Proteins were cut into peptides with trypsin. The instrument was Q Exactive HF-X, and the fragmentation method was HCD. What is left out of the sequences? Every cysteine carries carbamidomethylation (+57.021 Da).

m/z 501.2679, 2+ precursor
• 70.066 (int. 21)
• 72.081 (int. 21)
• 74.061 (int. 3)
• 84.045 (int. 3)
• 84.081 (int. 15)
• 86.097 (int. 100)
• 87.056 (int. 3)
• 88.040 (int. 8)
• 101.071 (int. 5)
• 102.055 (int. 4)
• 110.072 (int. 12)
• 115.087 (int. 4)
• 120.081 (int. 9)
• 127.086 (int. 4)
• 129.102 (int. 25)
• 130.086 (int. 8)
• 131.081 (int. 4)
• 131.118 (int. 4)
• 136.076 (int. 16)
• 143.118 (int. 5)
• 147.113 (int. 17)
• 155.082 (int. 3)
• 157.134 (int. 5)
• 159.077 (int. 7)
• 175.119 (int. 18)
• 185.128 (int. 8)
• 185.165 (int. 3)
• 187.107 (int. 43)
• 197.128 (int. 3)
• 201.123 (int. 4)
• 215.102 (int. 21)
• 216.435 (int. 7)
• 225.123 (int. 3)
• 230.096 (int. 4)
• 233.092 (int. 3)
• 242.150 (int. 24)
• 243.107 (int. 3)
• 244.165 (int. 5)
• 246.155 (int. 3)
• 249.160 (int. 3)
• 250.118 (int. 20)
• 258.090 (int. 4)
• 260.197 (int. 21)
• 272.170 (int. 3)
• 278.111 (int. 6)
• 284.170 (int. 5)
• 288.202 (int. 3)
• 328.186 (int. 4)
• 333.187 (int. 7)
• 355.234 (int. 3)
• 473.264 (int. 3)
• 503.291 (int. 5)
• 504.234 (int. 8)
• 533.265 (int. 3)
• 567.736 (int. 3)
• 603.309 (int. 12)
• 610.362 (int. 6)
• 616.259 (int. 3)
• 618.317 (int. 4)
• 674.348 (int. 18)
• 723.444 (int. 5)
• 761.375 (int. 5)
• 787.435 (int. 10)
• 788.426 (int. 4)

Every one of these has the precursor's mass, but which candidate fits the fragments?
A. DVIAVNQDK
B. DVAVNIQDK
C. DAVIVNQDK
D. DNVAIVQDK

Option A: DVIAVNQDK.

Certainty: confident
Assignments:
ion	m/z
imm. L/I	86.10
a2	187.11
y1-H2O	129.10
b2	215.10
imm. V	72.08
y6	674.35
y1	147.11
imm. K-NH3	84.08
y5	603.31
y7	787.44
y4	504.23
y1-NH3	130.09
IA internal	185.13
a1	88.04
IA-CO internal	157.13
imm. Q	101.07
b3	328.19
imm. Q-NH3	84.05
NQ internal	243.11
imm. N	87.06